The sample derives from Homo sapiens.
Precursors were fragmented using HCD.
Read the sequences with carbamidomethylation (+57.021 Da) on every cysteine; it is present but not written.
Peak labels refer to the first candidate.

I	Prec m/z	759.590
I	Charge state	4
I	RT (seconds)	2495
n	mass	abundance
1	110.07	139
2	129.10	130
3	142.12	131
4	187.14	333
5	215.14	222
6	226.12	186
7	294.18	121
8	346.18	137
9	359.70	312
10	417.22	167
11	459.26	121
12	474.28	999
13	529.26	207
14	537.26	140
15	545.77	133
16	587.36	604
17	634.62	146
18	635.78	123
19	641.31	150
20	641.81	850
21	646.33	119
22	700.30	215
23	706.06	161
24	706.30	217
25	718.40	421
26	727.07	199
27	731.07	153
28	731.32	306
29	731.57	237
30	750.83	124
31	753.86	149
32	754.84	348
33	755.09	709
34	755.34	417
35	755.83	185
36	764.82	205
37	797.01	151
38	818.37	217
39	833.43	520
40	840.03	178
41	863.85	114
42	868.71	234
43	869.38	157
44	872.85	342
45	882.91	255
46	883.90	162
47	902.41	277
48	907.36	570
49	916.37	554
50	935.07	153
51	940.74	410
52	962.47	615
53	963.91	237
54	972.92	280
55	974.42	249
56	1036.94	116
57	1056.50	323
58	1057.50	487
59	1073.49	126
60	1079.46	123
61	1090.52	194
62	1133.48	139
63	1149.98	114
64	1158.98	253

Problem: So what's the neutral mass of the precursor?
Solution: Taking the proton mass 1.00728 off the m/z and then multiplying by 4 gives 3034.331 Da.

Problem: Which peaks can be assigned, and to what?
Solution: 110.07 (imm(H)) | 187.14 (a2+) | 215.14 (b2+) | 459.26 (y4+) | 537.26 (y9-H2O++) | 635.78 (b11++) | 700.30 (b12++) | 706.06 (y24++++) | 731.32 (y25++++) | 731.57 (y25++++ iso1) | 755.09 (parent-H2O++++) | 755.34 (parent-NH3++++) | 764.82 (b13++) | 840.03 (y21+++) | 863.85 (b15-H2O++) | 872.85 (b15++) | 907.36 (b16-H2O++) | 916.37 (b16++) | 963.91 (b17-H2O++) | 972.92 (b17++) | 1036.94 (b18++) | 1133.48 (b10+) | 1149.98 (b20-H2O++) | 1158.98 (b20++)

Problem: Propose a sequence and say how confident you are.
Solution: LTDTSKDEENHEESESLQEDM(ox)LGNRL
Chance of being right: 99%